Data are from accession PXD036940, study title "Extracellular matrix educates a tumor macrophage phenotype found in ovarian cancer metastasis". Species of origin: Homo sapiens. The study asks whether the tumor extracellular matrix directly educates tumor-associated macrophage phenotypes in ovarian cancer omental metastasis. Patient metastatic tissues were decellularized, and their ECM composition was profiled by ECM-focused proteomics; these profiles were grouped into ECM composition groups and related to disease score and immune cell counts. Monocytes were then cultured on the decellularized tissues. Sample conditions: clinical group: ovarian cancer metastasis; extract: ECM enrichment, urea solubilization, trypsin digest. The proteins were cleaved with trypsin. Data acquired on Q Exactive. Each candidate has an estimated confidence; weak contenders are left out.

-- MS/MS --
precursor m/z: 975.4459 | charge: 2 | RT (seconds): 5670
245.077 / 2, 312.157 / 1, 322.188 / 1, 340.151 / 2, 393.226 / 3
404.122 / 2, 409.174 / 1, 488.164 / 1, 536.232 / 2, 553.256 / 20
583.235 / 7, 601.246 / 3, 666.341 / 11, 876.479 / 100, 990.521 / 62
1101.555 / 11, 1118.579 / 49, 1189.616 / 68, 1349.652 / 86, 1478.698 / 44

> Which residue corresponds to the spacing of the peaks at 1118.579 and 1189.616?
The match is alanine (A): gap 71.037, residue mass 71.037.

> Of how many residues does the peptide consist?
Residues: 16.

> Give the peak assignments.
245.077 b2, 322.188 y2, 340.151 b3-H2O, 393.226 y3, 404.122 internal NEC[Carbamidomethyl], 536.232 y4-NH3, 553.256 y4, 583.235 b5-H2O, 601.246 b5, 666.341 y5, 876.479 y7, 990.521 y8, 1101.555 y9-NH3, 1118.579 y9, 1189.616 y10, 1349.652 y11, 1478.698 y12

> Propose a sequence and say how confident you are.
EDINEC[Carbamidomethyl]AQNPLLC[Carbamidomethyl]AFR, probability 0.99

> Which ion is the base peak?
The ion observed at m/z 876.479 is y7. It represents the last 7 residues (PLLCAFR), charge 1+.